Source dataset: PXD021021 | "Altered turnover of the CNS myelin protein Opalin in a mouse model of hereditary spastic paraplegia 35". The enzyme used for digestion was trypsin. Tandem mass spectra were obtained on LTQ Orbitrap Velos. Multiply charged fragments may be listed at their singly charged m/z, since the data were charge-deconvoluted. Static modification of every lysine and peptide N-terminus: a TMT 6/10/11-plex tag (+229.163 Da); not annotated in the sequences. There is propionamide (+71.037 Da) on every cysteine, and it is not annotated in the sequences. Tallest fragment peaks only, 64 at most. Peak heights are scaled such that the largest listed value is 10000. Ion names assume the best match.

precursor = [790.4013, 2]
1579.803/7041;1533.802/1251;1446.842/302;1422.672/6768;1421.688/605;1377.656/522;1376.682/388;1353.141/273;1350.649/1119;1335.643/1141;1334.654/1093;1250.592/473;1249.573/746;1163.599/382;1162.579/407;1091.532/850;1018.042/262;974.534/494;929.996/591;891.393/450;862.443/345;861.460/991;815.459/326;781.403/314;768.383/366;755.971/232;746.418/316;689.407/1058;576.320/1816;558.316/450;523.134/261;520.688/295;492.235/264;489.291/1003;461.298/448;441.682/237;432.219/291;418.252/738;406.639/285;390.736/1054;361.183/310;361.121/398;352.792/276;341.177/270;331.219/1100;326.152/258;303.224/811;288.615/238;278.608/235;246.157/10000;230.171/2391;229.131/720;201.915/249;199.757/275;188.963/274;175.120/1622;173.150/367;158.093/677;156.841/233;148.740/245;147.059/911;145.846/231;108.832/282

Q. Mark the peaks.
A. y1 +R at 175.120, y2 +A at 246.157, y3 +D at 361.183, y4 +A at 432.219, y8 at 891.393, y10 +SI at 1091.532, y12 +SA at 1249.573, b1 +T at 331.219, b2 +S at 418.252, b3 +A at 489.291, b4 +S at 576.320, b5 +I at 689.407, b6 +G at 746.418, b7 +S[Formyl] at 861.460, b8 +L at 974.534, b11 +CAD at 1334.654, y1-NH3 at 158.093, y2-NH3 at 229.131, b4-H2O at 558.316, a1 at 303.224, a3 at 461.298, prec-H2O^2 at 781.403, prec at 1579.803, CAD internal at 361.121, tag ion at 230.171

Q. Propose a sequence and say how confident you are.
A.
1. TSASIGS[Formyl]LCADAR [90%]

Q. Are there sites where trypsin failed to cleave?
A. Missed cleavages: none.

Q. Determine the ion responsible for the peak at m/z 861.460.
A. Peak at m/z 861.460, assigned b7: the first 7 residues (TSASIGS), charge 1+.